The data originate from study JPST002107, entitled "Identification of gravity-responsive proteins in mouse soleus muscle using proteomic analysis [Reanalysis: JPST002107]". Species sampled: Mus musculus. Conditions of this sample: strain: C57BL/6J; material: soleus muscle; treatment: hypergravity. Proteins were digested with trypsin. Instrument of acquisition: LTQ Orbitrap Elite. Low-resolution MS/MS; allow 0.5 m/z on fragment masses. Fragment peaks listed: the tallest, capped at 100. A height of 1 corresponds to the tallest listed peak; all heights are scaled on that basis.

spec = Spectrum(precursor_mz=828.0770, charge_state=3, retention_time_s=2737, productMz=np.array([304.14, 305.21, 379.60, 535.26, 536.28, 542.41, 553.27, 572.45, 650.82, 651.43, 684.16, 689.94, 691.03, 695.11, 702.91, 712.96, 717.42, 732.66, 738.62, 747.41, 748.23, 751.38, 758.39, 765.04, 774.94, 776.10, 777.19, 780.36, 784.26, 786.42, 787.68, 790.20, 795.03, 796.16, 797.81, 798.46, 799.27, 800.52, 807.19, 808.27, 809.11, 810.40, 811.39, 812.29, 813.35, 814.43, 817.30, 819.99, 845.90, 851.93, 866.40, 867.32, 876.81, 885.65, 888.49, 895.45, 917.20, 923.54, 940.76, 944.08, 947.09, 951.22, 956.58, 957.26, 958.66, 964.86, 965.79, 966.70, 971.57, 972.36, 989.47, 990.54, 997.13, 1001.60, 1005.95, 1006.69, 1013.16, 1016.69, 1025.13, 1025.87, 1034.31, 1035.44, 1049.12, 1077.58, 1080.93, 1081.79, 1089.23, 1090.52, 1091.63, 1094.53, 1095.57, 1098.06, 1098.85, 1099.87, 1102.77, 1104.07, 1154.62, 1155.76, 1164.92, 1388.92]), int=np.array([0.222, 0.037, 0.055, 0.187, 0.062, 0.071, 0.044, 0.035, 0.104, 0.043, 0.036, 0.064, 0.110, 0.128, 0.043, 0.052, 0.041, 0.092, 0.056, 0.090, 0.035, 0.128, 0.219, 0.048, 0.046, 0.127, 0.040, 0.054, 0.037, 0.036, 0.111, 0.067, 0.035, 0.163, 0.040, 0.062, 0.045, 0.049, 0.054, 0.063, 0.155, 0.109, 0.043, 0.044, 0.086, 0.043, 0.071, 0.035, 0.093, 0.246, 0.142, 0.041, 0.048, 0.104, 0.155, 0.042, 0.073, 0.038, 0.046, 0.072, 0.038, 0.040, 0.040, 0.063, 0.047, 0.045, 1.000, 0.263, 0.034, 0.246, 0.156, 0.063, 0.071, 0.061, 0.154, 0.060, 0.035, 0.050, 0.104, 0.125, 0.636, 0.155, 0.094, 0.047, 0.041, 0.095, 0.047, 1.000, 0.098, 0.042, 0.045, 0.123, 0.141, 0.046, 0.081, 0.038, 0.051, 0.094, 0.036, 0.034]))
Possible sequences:
  [Carbamidomethyl]-VMKHPTDLDASKITHGQFDER (35%)
  VM[Carbamidomethyl]KHPTDLDASKITHGQFDER (25%)
  VMK[Carbamidomethyl]HPTDLDASKITHGQFDER (10%)
The site of the modification is ambiguous.
Peak annotations (best match): y2 304.14; y7 888.49; y8 989.47; y12 2+ 695.11; y14 2+ 809.11; y17 2+ 965.79; y18 2+ 1034.31; y19 2+ 1098.06; y19 3+ 732.66; y20 3+ 776.10; b4 553.27; b9 1094.53; b12 2+ 691.03; b13 2+ 747.41; b19 2+ 1090.52; y8-NH3 972.36; y18-H2O 2+ 1025.13; b4-H2O 535.26; y11-NH3 2+ or y11-H2O 2+ 650.82; y6 or b6 751.38; b7 or y15 2+ 866.40; y8 iso1 990.54